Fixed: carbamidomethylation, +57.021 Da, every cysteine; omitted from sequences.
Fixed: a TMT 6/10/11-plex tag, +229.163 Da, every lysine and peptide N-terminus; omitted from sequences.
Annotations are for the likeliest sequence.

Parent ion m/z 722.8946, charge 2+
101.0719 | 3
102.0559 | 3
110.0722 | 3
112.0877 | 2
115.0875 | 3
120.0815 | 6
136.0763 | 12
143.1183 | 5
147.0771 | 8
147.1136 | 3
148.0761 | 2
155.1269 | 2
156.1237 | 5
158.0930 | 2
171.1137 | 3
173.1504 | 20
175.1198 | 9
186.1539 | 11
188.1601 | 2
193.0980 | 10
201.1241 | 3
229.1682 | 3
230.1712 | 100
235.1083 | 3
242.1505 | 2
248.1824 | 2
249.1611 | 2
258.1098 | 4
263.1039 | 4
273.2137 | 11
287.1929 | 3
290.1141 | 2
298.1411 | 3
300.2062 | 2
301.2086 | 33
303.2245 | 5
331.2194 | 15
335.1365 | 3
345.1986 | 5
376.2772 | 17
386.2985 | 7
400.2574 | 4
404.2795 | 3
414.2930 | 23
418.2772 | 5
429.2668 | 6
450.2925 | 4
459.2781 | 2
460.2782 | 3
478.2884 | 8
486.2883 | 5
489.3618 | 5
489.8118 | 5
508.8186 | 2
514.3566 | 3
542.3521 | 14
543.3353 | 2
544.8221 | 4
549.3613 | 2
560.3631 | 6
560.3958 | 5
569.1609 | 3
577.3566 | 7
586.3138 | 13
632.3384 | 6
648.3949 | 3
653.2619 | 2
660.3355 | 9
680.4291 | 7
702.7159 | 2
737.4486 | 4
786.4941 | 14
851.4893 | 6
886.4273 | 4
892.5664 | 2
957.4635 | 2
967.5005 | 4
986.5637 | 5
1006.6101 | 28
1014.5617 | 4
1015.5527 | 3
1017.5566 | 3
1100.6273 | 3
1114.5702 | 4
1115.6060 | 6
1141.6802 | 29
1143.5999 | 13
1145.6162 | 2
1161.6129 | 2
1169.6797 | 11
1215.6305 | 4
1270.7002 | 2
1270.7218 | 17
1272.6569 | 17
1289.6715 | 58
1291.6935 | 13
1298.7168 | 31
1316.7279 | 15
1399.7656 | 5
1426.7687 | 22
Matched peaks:
Q immonium: 101.0719
E immonium: 102.0559
F immonium: 120.0815
Y immonium: 136.0763
y1: 147.0771
whole tag: 230.1712
y2-H2O: 258.1098
a1: 303.2245
b1: 331.2194
a2: 450.2925
b2-H2O: 460.2782
b2: 478.2884
b4: 892.5664
y6: 967.5005
b5: 1006.6101
y7: 1114.5702
a6: 1141.6802
b6: 1169.6797
a7: 1270.7218
b7: 1298.7168
Likeliest peptide: TFKGNYEQ (confidence 98%)
Formula: C60[13C]8H103N13[15N]2O19
Calculated mass: 1443.7764 Da
Error: -1.2 ppm
Explained intensity: 35%
Bond coverage: 6 of 7
Protein match: Aconitate hydratase (acnA, Q0K8F1)
Location: 607-614
Measured neutral mass: 1443.775 Da

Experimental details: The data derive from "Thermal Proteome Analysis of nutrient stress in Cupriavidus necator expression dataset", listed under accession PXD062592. The sample was sourced from Cupriavidus necator H16. Sample details: strain: H16; material: cells. The protein sample was treated with trypsin for digestion. Source instrument: Q Exactive. Fragments with a clear isotope pattern were recalculated as singly charged ions.